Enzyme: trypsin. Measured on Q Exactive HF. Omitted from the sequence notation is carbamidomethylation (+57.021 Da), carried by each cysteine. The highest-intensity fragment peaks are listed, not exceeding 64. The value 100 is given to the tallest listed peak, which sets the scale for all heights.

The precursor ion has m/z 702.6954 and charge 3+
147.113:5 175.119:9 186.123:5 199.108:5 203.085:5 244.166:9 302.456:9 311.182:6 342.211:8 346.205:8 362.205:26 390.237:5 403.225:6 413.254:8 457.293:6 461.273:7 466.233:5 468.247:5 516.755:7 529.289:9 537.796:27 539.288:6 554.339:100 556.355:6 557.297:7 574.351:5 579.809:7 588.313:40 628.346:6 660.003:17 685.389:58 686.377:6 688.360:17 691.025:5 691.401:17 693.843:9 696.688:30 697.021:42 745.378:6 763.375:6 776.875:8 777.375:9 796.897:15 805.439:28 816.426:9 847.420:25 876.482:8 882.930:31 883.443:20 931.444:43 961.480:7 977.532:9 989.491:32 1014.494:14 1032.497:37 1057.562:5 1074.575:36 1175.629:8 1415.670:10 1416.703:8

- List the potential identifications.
  KGGVATSSGADTPTANHPGRPK (confidence 0.99)

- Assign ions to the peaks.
  147.113 -> y1; 186.123 -> b2; 199.108 -> internal TP; 244.166 -> y2; 311.182 -> internal PGR; 342.211 -> b4; 346.205 -> y6++; 403.225 -> y7++; 413.254 -> b5; 457.293 -> y4; 466.233 -> b11++; 516.755 -> b12++; 529.289 -> y10-NH3++; 537.796 -> y10++; 554.339 -> y5; 579.809 -> y11-NH3++; 588.313 -> y11++; 688.360 -> b8; 691.401 -> y6; 696.688 -> precursor-H2O+++; 697.021 -> precursor-NH3+++; 745.378 -> b9; 776.875 -> b17++; 777.375 -> b17++ M+1; 796.897 -> y16++; 805.439 -> y7; 816.426 -> b10; 847.420 -> y17++; 876.482 -> y8; 882.930 -> y18++; 931.444 -> b11; 977.532 -> y9; 989.491 -> y21++; 1014.494 -> b12-H2O; 1032.497 -> b12; 1057.562 -> y10-NH3; 1074.575 -> y10; 1175.629 -> y11; 1415.670 -> b16